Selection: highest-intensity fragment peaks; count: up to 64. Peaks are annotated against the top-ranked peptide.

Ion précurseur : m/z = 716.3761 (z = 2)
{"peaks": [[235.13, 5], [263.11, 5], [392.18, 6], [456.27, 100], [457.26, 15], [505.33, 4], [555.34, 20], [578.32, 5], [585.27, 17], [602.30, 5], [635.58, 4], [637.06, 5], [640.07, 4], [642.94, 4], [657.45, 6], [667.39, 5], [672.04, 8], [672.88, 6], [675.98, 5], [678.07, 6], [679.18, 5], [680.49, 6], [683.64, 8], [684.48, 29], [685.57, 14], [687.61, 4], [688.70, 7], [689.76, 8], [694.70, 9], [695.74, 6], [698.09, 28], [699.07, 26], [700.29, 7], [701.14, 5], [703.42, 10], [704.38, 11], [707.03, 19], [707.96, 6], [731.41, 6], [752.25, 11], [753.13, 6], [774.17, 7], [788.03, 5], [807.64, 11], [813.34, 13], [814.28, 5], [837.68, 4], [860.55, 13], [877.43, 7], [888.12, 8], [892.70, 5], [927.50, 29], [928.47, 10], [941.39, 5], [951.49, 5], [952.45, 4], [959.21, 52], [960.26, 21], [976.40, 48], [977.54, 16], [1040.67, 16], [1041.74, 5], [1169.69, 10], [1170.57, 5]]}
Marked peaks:
- 456.27: y4
- 555.34: y5 +V
- 684.48: y6 +E
- 813.34: y7 +E
- 927.50: y8 +N
- 1040.67: y9 +L
- 1169.69: y10 +E
- 585.27: y10^2
- 263.11: b2 +VY
- 392.18: b3 +E
- 505.33: b4 +L
- 877.43: b7 +NEE
- 976.40: b8 +V
- 602.30: b5-17
- 731.41: b6-17
- 235.13: a2
- 457.26: y4+i
- 685.57: y6+i
- 814.28: y7+i
- 928.47: y8+i
- 977.54: b8+i
- 1041.74: y9+i
- 1170.57: y10+i
Possible identities:
  VYELNEEVPLAR, 99%
Modified residues: none; Chemical formula: C64H102N16O21; Monoisotopic mass: 1430.7405 Da; Precursor mass error: -2.0 ppm; Bonds covered: 7 of 11; Residues the ladder does not order: V1-Y2, P9-R12

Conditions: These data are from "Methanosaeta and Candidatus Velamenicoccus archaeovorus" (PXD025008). Experimental condition: run type: fraction series; organism: Methanosaeta and Candidatus Velamenicoccus archaeovorus (enrichment culture); material: cells; medium: methanogenic medium with limonene as carbon source; fraction: gel slice 02. The protease used was trypsin. Fragmentation was carried out by CID, with LTQ Orbitrap Velos as the instrument. Fragment tolerance: 0.5 m/z.